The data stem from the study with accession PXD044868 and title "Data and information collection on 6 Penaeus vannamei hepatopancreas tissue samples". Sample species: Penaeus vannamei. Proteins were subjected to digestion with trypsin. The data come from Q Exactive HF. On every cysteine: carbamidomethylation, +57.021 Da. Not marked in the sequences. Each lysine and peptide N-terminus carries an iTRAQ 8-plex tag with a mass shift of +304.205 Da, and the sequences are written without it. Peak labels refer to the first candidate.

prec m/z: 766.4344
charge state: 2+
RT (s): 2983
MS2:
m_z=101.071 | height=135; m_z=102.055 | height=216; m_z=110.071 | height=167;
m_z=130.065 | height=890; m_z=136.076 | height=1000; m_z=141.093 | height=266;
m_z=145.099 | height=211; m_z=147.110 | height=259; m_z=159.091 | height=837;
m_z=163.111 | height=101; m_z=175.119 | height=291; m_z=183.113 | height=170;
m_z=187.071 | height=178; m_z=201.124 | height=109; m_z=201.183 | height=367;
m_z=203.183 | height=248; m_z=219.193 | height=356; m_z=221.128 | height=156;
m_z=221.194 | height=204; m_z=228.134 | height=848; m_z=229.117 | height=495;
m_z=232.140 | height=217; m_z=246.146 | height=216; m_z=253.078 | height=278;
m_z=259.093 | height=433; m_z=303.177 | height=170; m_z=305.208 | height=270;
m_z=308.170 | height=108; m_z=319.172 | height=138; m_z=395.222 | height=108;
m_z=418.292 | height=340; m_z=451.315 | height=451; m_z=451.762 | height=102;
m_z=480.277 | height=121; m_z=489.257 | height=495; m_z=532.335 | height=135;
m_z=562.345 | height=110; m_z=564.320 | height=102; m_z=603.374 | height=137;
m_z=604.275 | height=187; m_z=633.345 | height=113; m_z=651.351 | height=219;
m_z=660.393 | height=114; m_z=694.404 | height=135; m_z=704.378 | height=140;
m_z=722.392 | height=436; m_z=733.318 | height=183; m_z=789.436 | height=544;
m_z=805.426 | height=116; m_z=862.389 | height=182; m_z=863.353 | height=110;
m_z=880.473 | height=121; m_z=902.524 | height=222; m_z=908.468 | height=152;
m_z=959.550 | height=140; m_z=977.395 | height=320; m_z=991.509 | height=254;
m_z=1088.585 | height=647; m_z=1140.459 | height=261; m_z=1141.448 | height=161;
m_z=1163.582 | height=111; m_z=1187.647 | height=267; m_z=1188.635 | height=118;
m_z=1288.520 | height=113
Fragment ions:
246.146: y2 +QV
418.292: b1 +I
532.335: b2 +N
603.374: b3 +A
660.393: b4 +G
789.436: b5 +E
902.524: b6 +I
959.550: b7 +G
1088.585: b8 +E
1187.647: b9 +V
228.134: y2-H2O
229.117: y2-NH3
101.071: immonium Q
102.055: immonium E
Peptide call: INAGEIGEVVQV [99%]
Modifications: only the fixed ones; Elemental formula: C60[13C]7H114N17[15N]O22; Calculated monoisotopic mass: 1530.8560 Da; Matched intensity: 27%; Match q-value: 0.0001; Species: Penaeus vannamei; Observed mass: 1530.854 Da; Specificity: one end was not made by the enzyme